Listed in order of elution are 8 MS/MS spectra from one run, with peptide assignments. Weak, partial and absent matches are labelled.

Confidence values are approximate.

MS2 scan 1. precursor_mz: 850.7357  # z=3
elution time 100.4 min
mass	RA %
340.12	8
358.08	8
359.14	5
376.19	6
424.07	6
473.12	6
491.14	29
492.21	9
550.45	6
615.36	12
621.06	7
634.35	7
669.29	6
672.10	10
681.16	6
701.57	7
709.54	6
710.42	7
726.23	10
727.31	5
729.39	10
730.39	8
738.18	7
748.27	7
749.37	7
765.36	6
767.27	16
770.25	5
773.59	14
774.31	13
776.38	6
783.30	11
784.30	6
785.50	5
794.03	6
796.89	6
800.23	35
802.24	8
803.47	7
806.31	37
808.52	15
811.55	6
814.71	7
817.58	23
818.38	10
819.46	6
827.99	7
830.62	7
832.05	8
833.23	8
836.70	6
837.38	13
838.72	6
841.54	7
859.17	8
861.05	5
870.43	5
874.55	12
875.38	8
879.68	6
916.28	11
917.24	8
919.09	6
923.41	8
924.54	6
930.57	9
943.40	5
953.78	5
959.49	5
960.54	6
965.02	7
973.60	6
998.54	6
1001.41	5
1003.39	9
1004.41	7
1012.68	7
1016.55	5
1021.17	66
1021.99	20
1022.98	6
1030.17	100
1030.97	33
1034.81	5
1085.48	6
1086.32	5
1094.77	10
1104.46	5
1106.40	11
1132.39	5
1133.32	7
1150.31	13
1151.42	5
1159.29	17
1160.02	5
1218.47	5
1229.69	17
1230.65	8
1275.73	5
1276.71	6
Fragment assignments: y4 (491.14), y7 +PTI (802.24), y8 +G (859.17), y9 +G (916.28), y10 +S (1003.39), y13 +SGA (1218.47), b3 +[TMT6plex]-LYQ (634.35), b8 (959.49), b9 +G (1016.55), b17++ (774.31), b18++ +S (817.58), b21++ +GGP (923.41), b23++ +TI (1030.17), b24++ +E (1094.77), b25++ +E (1159.29), b9-H2O (998.54), b16-H2O++ (729.39), b18-H2O++ (808.52), b23-H2O++ (1021.17), b25-H2O++ (1150.31), b20++ or a7 (874.55), y4 isotope (492.21), y9 isotope (917.24), y10 isotope (1004.41)
Putative peptide: [TMT6plex]-LYQGGPGGGSGGGGSGASGGPTIEEVD with an M+1 precursor (0.90)

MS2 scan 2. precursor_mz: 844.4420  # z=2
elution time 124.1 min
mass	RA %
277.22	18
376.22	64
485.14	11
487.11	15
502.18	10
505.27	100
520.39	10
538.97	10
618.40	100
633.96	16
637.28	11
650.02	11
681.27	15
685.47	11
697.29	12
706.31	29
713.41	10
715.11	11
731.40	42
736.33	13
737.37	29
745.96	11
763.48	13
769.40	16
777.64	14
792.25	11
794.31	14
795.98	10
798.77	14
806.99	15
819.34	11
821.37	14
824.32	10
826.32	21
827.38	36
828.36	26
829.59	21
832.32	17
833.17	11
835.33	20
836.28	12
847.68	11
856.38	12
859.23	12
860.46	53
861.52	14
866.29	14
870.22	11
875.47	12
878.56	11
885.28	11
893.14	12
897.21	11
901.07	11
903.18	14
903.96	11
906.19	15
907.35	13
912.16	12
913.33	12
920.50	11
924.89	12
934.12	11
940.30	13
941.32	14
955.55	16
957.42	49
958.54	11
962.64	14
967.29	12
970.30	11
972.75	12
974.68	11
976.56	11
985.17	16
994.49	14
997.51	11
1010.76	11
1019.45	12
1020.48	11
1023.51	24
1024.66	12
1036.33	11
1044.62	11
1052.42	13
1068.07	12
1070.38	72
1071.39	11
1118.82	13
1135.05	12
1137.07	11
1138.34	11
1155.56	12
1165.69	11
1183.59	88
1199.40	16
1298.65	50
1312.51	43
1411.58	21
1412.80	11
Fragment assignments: y1 +K[TMT6plex] (376.22), y3 +IE (618.40), y4 +I (731.40), y5 +E (860.46), y6 +Y (1023.51), y7 +C[Carbamidomethyl] (1183.59), y8 +D (1298.65), y8++ (650.02), y9 +I (1411.58), y9++ (706.31), b2 +IY (277.22), b7 (957.42), b8 +I (1070.38), b10 +IE (1312.51), y4-H2O (713.41), b8-H2O (1052.42), y2 or b4 (505.27), parent-H2O++ (835.33), y5 isotope (861.52), b7 isotope (958.54), y6 isotope (1024.66), b8 isotope (1071.39)
Putative peptide: IYIDC[Carbamidomethyl]YEIIEK[TMT6plex] (0.99)

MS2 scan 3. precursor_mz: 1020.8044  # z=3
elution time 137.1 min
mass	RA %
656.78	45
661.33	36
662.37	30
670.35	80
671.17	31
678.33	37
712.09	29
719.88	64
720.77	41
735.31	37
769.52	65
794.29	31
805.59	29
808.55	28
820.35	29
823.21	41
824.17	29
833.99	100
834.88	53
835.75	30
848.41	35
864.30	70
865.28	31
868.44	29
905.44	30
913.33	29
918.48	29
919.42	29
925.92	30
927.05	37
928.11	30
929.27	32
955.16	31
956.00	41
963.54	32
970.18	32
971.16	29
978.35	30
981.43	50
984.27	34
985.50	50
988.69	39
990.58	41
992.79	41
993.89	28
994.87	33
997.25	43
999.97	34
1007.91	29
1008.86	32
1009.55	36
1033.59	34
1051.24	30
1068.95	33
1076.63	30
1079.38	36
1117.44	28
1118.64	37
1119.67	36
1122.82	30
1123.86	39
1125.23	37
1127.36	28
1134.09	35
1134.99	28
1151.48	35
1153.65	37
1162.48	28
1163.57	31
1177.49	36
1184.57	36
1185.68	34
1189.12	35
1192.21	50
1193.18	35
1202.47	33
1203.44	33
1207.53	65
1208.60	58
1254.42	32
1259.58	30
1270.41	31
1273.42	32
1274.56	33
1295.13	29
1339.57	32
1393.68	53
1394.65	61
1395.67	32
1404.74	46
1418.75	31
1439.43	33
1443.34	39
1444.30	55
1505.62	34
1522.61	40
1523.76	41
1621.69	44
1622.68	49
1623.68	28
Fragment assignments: y5 (678.33), y10 (1207.53), y12 +EW (1522.61), y13 +V (1621.69), b4 (823.21), b7 +YES (1202.47), b8 +H (1339.57), b11++ +VVE (833.99), b12++ +W (927.05), b15++ +GNQ (1076.63), b16++ +D (1134.09), b21++ (1443.34), y11 or b20++ (1393.68), y10 isotope (1208.60), y12 isotope (1523.76), y13 isotope (1622.68)
Putative peptide: [TMT6plex]-EYWDYESHVVEWGNQDDYQLVR with an M+1 precursor (0.60); alternatively [TMT6plex]-EYWDYESHVVEWGNQDDYQ[Deamidated]LVR (0.10); alternatively [TMT6plex]-EYWDYESHVVEWGNQ[Deamidated]DDYQLVR (0.10); alternatively [TMT6plex]-EYWDYESHVVEWGN[Deamidated]QDDYQLVR (0.05)

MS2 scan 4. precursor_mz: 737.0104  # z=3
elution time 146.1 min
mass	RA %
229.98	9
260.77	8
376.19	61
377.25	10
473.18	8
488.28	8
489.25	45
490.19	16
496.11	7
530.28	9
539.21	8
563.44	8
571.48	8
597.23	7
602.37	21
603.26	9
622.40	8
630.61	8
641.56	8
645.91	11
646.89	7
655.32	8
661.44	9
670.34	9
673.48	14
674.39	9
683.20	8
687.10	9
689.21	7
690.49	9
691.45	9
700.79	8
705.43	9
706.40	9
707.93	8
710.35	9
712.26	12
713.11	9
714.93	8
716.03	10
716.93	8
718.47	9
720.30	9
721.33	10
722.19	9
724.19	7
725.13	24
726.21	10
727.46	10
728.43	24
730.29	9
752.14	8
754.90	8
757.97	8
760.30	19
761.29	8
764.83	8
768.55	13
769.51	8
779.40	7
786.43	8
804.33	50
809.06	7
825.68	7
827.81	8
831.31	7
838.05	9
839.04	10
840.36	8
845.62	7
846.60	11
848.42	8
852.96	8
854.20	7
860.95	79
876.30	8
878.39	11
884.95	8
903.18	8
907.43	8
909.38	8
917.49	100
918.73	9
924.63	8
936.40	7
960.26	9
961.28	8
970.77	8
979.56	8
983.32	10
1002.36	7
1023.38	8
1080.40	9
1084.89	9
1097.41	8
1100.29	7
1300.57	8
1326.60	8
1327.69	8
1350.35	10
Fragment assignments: y1 +K[TMT6plex] (376.19), y2 +L (489.25), y3 +L (602.37), y4 +A (673.48), y12++ (846.60), b6 (760.30), b11 (1350.35), b13++ +WA (804.33), b14++ +L (860.95), b15++ +L (917.49), y4-H2O (655.32), y1 isotope (377.25), y2 isotope (490.19), y3 isotope (603.26), b6 isotope (761.29)
Putative peptide: MEC[Carbamidomethyl]PEIDC[Carbamidomethyl]EEGWALLK[TMT6plex] (0.99)

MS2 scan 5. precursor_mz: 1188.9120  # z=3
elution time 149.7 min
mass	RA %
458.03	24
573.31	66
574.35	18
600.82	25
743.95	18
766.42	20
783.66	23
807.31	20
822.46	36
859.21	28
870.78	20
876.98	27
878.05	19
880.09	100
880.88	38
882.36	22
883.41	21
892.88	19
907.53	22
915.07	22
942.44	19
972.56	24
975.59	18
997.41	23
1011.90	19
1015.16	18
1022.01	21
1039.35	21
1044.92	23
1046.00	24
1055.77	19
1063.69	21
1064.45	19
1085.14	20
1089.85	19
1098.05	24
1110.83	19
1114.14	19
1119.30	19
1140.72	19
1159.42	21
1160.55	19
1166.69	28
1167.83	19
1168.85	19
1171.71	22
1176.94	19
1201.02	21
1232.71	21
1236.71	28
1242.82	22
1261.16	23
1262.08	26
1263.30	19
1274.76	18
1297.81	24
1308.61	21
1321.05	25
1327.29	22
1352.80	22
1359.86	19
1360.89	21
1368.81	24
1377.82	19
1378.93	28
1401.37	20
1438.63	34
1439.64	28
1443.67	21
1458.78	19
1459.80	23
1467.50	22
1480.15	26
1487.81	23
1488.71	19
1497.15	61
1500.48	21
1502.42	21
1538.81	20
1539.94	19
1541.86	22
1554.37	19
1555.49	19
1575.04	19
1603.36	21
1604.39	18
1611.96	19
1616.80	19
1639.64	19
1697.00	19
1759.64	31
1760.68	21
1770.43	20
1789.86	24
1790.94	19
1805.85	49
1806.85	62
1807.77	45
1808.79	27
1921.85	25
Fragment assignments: y8 (859.21), y9 +I (972.56), y13 (1438.63), y17 (1805.85), y29++ (1603.36), b2 +[TMT6plex]-EV (458.03), b3 +D (573.31), b6 +PLV (882.36), b8 +YN (1159.42), b10 +MS (1377.82), b12++ +HE (822.46), b13++ +D (880.09), b17++ (1063.69), b27++ (1575.04), b3 isotope (574.35), b8 isotope (1160.55), y13 isotope (1439.64), y17 isotope (1806.85)
Putative peptide: [TMT6plex]-EVDPLVYNMSHEDPGNVSYSEIGGLSEQIR with an M+1 precursor (0.75); alternatively [TMT6plex]-EVDPLVYNMSHEDPGN[Deamidated]VSYSEIGGLSEQIR (0.05)

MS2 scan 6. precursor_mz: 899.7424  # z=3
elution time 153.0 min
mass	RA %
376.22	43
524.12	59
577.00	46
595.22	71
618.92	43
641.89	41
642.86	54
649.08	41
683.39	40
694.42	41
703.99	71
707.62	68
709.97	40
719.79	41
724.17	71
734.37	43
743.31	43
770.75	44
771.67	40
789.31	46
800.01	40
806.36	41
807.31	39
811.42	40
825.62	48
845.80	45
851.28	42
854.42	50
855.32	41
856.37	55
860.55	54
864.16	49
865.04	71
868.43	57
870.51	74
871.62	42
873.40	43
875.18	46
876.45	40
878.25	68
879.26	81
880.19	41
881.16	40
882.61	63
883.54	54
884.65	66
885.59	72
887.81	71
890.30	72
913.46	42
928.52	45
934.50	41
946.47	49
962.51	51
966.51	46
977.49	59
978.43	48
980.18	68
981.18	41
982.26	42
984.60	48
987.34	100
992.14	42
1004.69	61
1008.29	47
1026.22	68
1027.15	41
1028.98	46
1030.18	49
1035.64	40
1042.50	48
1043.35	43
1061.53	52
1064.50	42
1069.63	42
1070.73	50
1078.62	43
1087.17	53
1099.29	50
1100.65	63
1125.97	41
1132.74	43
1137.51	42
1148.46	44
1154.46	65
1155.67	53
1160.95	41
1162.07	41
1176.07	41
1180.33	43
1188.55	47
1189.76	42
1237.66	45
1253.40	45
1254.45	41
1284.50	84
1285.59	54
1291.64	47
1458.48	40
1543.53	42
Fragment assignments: y4 (524.12), y5 +A (595.22), y6 +E (724.17), y9 +GNM (1026.22), y10 +Q (1154.46), b6 (913.46), b7 +E (1042.50), b9 +LE (1284.50), b10++ +E (707.62), b17++ (1087.17), y9 isotope (1027.15), b9 isotope (1285.59)
Putative peptide: [TMT6plex]-IAQLEEELEEEQGNMEAM[Oxidation]SDR with an M+1 precursor (0.85)

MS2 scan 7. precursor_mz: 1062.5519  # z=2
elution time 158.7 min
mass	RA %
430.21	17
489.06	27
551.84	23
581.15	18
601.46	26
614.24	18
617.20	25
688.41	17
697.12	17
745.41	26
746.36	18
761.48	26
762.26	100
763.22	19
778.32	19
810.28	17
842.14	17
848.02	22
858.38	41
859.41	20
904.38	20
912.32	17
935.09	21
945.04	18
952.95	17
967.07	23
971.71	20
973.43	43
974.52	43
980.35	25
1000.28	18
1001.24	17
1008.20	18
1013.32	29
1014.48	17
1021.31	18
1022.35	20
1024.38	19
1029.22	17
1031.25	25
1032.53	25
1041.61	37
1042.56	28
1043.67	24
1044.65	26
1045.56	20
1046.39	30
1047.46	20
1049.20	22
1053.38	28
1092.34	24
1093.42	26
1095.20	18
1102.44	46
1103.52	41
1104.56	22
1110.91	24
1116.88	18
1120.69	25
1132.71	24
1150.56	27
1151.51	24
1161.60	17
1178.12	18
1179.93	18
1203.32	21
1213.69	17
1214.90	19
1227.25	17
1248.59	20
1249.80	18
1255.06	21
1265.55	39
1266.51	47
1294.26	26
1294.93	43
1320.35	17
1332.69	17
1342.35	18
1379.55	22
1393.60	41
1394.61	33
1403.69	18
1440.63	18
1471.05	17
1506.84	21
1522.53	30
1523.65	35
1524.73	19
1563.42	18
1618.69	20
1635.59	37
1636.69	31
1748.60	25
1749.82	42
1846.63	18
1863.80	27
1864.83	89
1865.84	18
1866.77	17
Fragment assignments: y5 (617.20), y8 +M[Oxidation]EQ[Deamidated] (1022.35), y9 +K[TMT6plex] (1379.55), b4 (688.41), b5 +G (745.41), b6 +K[TMT6plex] (1102.44), b11 (1749.82), b10-H2O or y12-H2O (1618.69), parent-H2O++ (1053.38)
Putative peptide: [TMT6plex]-EESLGK[TMT6plex]M[Oxidation]EQ[Deamidated]ELEAR (0.15); alternatively [TMT6plex]-EESLGK[TMT6plex]M[Oxidation]EQELEAR with an M+1 precursor (0.10)
The 1 Da shift has two readings: isotope or deamidation.

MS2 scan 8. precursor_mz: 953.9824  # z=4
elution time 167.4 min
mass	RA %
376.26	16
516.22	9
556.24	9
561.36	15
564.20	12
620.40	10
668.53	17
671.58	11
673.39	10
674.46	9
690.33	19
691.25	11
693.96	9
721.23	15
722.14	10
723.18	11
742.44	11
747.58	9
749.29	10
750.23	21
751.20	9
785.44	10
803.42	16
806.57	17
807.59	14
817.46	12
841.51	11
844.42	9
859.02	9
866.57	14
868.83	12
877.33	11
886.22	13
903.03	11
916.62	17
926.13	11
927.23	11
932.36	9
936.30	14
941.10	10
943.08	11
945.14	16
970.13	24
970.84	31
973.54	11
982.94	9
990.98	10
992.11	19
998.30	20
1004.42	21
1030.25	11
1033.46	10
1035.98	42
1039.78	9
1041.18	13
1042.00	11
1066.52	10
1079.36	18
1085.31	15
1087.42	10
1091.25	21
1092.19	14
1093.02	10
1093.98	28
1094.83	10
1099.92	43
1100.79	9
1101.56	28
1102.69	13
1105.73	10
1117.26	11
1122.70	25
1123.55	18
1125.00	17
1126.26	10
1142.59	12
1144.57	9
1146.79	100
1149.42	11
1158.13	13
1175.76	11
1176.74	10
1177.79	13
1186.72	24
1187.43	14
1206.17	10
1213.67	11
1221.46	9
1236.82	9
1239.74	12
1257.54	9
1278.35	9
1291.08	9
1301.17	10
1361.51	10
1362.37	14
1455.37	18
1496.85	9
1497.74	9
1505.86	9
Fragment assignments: y1 +K[TMT6plex] (376.26), y3 +NA (561.36), y4 +E (690.33), y5 +L (803.42), y17++ (1041.18), y18++ +E (1105.73), y20++ +SE (1213.67), y21++ +E (1278.35), b5 (844.42), b8 +QAT (1144.57), b9 +L (1257.54), b15++ (973.54), b16++ +L (1030.25), b18++ +NA (1122.70)
Putative peptide: [TMT6plex]-EEQEVQATLESEEVDLNAGLHGNWTLENAK[TMT6plex] with an M+1 precursor (0.90)

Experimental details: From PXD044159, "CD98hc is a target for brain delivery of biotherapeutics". The sample under study is from Homo sapiens. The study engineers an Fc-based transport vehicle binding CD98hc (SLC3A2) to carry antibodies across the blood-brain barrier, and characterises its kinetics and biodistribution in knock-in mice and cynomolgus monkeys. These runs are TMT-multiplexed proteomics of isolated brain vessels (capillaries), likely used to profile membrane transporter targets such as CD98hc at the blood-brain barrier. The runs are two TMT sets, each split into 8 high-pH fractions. The digestion used trypsin. For these measurements the instrument was Orbitrap Fusion and fragmentation was done by CID. Expect fragment mass errors of up to 0.5 m/z.